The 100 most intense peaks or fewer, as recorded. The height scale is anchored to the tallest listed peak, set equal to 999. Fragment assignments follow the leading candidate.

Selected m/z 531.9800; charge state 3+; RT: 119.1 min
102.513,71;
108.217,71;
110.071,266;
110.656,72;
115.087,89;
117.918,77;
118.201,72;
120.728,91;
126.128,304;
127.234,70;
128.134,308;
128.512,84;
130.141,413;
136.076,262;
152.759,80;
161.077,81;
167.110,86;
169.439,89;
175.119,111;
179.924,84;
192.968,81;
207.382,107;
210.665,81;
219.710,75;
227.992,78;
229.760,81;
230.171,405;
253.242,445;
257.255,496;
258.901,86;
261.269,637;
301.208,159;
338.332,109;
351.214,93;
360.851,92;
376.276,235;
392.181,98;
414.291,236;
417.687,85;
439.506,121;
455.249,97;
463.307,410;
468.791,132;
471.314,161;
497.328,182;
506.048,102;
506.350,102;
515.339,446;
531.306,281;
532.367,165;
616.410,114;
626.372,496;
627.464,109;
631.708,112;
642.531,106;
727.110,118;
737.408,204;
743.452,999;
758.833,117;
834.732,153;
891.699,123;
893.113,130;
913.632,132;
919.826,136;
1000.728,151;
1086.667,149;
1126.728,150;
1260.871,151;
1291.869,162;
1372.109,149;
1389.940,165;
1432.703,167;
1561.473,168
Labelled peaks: 376.28 y1 +K[+229.1629], 463.31 y2 +S, 626.37 y3 +Y, 301.21 b1 +[+229.1629]-A, 414.29 b2 +L, 515.34 b3 +T, 743.45 b5 +ID, 737.41 y4-NH3, 497.33 b3-H2O, 136.08 immonium Y, 230.17 tag ion, 126.13 tag reporter, 128.13 tag reporter, 130.14 tag reporter
Best candidate: [+229.1629]-ALTIDPQYSK[+229.1629] (very strong)
Modified residues: a TMT 6/10/11-plex tag on the N-terminus and a TMT 6/10/11-plex tag on K10 | Intensity explained: 39% | Bond coverage: 7 of 9 | Order not fixed by the main ion series: I4-D5, P6-Q7

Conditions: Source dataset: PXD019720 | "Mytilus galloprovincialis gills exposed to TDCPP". Taxon: Mytilus galloprovincialis. Sample details: run type: fraction series; material: gills; mixed conditions: control, solvent control (acetone) and TDCPP 10 µg/L at 7 and 28 days; extract: high pH reversed-phase peptide fraction; fraction: fraction 5. Protein cleavage by trypsin. Tandem mass spectra were obtained on LTQ Orbitrap Elite.